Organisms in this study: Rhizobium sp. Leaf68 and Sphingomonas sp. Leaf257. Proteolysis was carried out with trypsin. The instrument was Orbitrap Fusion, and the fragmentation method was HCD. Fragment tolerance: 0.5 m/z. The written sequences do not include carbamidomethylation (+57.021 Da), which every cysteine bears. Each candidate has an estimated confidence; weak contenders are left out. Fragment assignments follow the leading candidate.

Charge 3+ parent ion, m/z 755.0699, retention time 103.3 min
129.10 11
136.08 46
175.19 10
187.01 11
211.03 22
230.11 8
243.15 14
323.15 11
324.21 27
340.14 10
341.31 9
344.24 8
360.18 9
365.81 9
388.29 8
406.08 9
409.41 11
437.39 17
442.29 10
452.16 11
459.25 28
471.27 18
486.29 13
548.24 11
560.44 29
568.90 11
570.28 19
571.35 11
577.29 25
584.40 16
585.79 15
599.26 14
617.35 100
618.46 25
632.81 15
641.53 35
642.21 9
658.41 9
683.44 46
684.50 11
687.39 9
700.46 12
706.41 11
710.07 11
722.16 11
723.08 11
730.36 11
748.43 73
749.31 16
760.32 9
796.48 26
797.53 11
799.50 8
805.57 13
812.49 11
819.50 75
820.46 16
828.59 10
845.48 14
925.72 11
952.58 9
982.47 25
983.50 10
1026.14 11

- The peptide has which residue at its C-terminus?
  That is arginine (R).

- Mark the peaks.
  175.19 y(1) +R | 388.29 y(3) +VN | 459.25 y(4) +A | 230.11 y(4)²⁺ | 560.44 y(5) +T | 617.35 y(6) +G | 748.43 y(7) +M | 819.50 y(8) +A | 982.47 y(9) +Y | 324.21 b(3) +LPI | 437.39 b(4) +I | 584.40 b(5) +F | 683.44 b(6) +V | 796.48 b(7) +I | 925.72 b(8) +E | 577.29 b(10)²⁺ +NN | 641.53 b(11)²⁺ +Q | 442.29 y(4)-NH3 | 730.36 y(7)-H2O | 136.08 imm Y | 618.46 y(6) 13C | 684.50 b(6) 13C | 749.31 y(7) 13C | 797.53 b(7) 13C | 820.46 y(8) 13C | 983.50 y(9) 13C

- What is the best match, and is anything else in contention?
  1. LPIIFVIENNQYAMGTAVNR: confident

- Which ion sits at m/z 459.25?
  The peak at m/z 459.25 is the ion y(4), which here means the last 4 residues (AVNR), charge 1+.